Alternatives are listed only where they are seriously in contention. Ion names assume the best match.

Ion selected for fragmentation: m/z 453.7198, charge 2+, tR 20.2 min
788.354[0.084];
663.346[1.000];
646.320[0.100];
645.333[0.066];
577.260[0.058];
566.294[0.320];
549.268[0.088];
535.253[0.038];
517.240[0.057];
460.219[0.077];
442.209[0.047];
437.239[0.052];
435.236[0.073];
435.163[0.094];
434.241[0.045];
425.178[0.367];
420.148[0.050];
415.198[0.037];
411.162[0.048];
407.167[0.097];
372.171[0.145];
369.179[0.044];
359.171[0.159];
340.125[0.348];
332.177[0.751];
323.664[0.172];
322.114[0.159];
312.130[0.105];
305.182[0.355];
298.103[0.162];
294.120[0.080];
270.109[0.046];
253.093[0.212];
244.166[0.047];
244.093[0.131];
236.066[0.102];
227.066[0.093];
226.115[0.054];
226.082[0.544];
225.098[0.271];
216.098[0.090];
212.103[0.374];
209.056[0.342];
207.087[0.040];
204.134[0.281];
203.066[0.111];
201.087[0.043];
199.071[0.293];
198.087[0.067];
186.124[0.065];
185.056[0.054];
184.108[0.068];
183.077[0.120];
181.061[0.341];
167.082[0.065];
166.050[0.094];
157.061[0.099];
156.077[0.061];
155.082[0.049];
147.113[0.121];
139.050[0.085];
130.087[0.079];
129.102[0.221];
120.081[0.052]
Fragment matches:
| m/z | ion |
|---|---|
| 120.081 | Imm-F |
| 129.102 | y1-H2O |
| 130.087 | y1-NH3 |
| 147.113 | y1 |
| 184.108 | NP-CO internal |
| 186.124 | y2-H2O |
| 204.134 | y2 |
| 212.103 | NP internal |
| 216.098 | a2 |
| 226.082 | b2-H2O |
| 227.066 | b2-NH3 |
| 244.093 | b2 |
| 305.182 | y3 |
| 323.664 | y6-NH3 2+ |
| 332.177 | y6 2+ |
| 359.171 | PNF internal |
| 434.241 | y4-H2O |
| 460.219 | PNFT internal |
| 517.240 | PNFTG internal |
| 549.268 | y5-NH3 |
| 566.294 | y5 |
| 645.333 | y6-H2O |
| 646.320 | y6-NH3 |
| 663.346 | y6 |
ID: ENPNFTGK (confidence 0.99)
Mass error: +0.8 ppm
Intensity explained: 53%
Backbone bonds with an ion: 5 of 7
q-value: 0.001
Protein: Beta-crystallin B2 (CRYBB2, P02522)
Residues: 113-120
Organism: Bos taurus
Measured neutral mass: 905.425 Da
Termini: one end was not made by the enzyme
Order not fixed by the main ion series: E1-N2, N4-F5

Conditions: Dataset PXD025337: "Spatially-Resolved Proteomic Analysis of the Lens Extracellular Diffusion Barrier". Taxonomy: Bos taurus. Experimental condition: material: lens cortex (laser capture microdissected). Cleaved with trypsin. MS instrument: Q Exactive Plus | fragmentation: HCD.